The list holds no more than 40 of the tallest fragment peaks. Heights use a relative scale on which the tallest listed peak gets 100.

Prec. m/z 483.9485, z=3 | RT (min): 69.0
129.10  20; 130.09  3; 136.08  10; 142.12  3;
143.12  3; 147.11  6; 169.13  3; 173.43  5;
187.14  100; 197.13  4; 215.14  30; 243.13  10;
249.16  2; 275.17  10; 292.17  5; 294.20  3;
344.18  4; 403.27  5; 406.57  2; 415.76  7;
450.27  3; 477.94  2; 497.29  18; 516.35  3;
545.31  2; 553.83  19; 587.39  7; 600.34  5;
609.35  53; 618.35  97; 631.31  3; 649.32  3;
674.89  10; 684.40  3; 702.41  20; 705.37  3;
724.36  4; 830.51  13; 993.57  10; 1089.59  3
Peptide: TIELYKDALKGAK 99%
Modified residues: none; Error: -0.1 ppm; Backbone bonds with an ion: 11 of 12; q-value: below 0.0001; Measured neutral mass: 1448.824 Da; Stretches of unproven order: G11-A12
Explained peaks: 147.11 [y1+], 275.17 [y3+], 403.27 [y4+], 516.35 [y5+], 587.39 [y6+], 294.20 [y6++], 702.41 [y7+], 830.51 [y8+], 415.76 [y8++], 993.57 [y9+], 497.29 [y9++], 553.83 [y10++], 618.35 [y11++], 674.89 [y12++], 450.27 [y12+++], 215.14 [b2+], 344.18 [b3+], 129.10 [y1-H2O+], 130.09 [y1-NH3+], 684.40 [y7-H2O+], 609.35 [y11-H2O++], 197.13 [b2-H2O+], 187.14 [a2+], 477.94 [parent-H2O+++], 243.13 [int(IE)], 292.17 [int(YK)], 136.08 [immonium Y]

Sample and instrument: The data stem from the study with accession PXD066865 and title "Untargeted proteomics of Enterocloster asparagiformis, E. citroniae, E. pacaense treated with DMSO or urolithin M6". Sample details: material: cell lysate; treatment: vehicle (DMSO); time: 4 h. Enzyme used for proteolysis: trypsin. Data were collected on Orbitrap Fusion.